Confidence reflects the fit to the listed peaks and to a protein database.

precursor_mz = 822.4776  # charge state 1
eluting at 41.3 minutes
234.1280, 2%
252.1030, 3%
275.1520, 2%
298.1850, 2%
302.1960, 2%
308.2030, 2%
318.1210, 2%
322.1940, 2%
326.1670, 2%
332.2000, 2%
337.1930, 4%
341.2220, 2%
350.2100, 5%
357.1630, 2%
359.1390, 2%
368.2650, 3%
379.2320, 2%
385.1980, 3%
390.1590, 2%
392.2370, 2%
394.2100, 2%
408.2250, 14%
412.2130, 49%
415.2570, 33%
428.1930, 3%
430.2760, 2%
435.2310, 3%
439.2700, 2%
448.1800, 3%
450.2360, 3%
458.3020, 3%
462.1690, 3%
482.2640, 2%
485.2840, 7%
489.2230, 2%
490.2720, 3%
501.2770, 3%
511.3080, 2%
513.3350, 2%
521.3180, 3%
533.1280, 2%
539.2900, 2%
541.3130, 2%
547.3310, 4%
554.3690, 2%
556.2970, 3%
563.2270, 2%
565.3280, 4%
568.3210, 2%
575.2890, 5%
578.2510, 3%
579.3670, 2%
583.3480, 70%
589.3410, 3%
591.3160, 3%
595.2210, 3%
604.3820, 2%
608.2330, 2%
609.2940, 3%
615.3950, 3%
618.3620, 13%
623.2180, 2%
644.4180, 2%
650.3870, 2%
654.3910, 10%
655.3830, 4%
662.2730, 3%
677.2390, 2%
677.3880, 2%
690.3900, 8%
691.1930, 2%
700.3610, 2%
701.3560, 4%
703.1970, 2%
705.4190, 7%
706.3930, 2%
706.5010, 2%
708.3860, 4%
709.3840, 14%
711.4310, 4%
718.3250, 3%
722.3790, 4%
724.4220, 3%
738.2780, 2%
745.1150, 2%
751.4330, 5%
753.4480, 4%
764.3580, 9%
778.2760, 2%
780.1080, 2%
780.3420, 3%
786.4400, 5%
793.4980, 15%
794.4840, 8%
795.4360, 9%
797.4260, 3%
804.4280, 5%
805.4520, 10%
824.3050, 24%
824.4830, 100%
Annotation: {"y4": 415.2570, "y6 +PA": 583.3480, "y7 +A": 654.3910, "y8 +P": 751.4330, "b4": 337.1930, "b5 +A": 408.2250, "b7 +PL": 618.3620, "b8 +S": 705.4190, "y6-18": 565.3280, "precursor-17": 805.4520, "internal PAPL": 379.2320, "internal PAPAPL": 547.3310, "y7 M+1": 655.3830}
Candidate: APAPAPLSV, 0.99
Calculated monoisotopic mass: 821.4647 Da
Precursor mass error: +6.8 ppm
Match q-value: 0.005
Taxon: Homo sapiens
Observed mass: 821.470 Da

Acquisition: Source organism: Homo sapiens. Conditions of this sample: material: pancreatic islets; clinical group: non-diabetic donor; treatment: none (untreated); extract: HLA class I-bound peptides (W6/32 immunoprecipitation). Sample preparation did not include digestion with a protease. Measured on timsTOF SCP.